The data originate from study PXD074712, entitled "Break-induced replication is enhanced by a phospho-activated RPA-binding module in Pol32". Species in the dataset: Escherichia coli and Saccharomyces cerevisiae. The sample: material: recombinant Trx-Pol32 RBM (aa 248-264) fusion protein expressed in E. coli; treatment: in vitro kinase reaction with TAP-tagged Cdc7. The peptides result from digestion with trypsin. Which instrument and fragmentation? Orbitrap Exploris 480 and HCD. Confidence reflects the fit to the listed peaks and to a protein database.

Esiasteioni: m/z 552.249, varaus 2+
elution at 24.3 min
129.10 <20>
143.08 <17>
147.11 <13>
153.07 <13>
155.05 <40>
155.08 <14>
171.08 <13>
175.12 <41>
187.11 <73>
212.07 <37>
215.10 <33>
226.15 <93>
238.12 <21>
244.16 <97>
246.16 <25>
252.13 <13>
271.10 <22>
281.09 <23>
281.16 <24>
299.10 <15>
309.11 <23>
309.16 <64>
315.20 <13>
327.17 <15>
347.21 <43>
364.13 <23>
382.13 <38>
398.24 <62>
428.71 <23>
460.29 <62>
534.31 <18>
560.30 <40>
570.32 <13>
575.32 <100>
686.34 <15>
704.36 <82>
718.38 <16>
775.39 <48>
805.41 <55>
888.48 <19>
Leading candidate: GN[Ammonia-loss]GSTEDLTAR
Match probability: 75%
Observed mass: 1102.483 Da
Fragment ions: y1 +R = 175.12; y2 +A = 246.16; y3 +T = 347.21; y4 +L = 460.29; y5 +D = 575.32; y6 +E = 704.36; y7 +T = 805.41; b2 +GN[Ammonia-loss] = 155.05; b3 +G = 212.07; b4 +S = 299.10; y6-H2O = 686.34; b4-H2O = 281.09; b5-H2O = 382.13; a4 = 271.10